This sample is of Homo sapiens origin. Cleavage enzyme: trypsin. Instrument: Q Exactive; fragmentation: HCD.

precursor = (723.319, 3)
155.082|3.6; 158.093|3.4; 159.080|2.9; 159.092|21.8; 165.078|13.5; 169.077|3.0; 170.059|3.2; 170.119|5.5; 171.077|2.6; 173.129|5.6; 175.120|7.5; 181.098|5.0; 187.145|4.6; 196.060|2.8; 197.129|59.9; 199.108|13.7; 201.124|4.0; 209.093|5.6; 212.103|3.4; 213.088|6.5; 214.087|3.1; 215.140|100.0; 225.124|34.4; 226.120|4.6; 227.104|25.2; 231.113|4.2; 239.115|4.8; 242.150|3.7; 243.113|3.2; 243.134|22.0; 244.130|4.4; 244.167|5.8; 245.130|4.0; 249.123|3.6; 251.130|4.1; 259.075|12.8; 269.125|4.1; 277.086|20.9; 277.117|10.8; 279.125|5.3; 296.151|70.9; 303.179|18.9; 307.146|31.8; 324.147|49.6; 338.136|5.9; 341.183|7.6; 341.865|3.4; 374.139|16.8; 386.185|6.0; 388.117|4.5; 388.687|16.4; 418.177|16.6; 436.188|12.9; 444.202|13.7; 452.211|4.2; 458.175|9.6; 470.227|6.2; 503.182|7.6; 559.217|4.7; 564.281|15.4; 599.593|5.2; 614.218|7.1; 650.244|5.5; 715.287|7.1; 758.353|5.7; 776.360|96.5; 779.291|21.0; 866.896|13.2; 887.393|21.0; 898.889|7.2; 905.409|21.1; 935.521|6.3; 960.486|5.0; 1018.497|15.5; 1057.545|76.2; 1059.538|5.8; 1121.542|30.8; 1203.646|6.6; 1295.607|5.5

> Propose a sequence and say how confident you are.
ELEPEM[+15.9949]EFEIEPDKEC[+57.0215]K [99%]

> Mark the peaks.
215.14 -> a2, 225.12 -> b2-H2O, 243.13 -> b2, 307.15 -> y2, 341.18 -> PDK internal, 374.14 -> PEM[+15.9949] internal, 388.69 -> y6++, 418.18 -> y3-H2O, 436.19 -> y3, 444.20 -> y7-H2O++, 470.23 -> EPDK internal, 503.18 -> EPEM[+15.9949] internal, 564.28 -> y4, 758.35 -> y6-H2O, 776.36 -> y6, 779.29 -> PEM[+15.9949]EFE internal, 866.90 -> b14++, 887.39 -> y7-H2O, 898.89 -> y14++, 905.41 -> y7, 1018.50 -> y8